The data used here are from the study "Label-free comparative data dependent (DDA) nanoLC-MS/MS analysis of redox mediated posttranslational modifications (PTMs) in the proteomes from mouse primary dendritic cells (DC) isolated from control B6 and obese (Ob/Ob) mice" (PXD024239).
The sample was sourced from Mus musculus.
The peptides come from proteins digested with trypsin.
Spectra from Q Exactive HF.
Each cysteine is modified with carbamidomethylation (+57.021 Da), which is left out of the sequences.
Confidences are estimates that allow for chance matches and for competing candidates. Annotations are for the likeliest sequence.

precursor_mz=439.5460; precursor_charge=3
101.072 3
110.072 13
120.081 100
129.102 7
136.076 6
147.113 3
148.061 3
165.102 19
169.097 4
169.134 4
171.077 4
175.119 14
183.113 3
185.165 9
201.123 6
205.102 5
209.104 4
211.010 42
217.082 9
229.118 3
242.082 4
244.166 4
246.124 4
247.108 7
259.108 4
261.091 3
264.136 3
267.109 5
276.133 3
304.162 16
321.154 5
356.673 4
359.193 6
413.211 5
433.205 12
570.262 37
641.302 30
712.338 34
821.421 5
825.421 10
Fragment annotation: 120.081 -> immonium F | 570.262 -> y4 | 712.338 -> y6 | 641.302 -> y5 | 304.162 -> y2 | 175.119 -> y1 | 110.072 -> immonium H | 433.205 -> y3 | 825.421 -> y7 | 217.082 -> int(TD) | 201.123 -> int(DL-CO) | 321.154 -> y5 2+ | 413.211 -> y7 2+ | 267.109 -> int(HE) | 356.673 -> y6 2+ | 209.104 -> int(AH) | 259.108 -> b2-NH3 | 229.118 -> int(DL) | 101.072 -> immonium Q | 276.133 -> b2
Candidate: FQTDLAAHEER
Certainty: 0.99
Not ruled out: nothing close
PTMs: none | Chemical formula: C56H85N17O20 | Calculated mass: 1315.6157 Da | Bond coverage: 8 of 10 | Protein: Spectrin alpha chain, non-erythrocytic 1 (Sptan1, P16546) | Species: Mus musculus | Neutral mass: 1315.616 Da | Specificity: one end was not made by the enzyme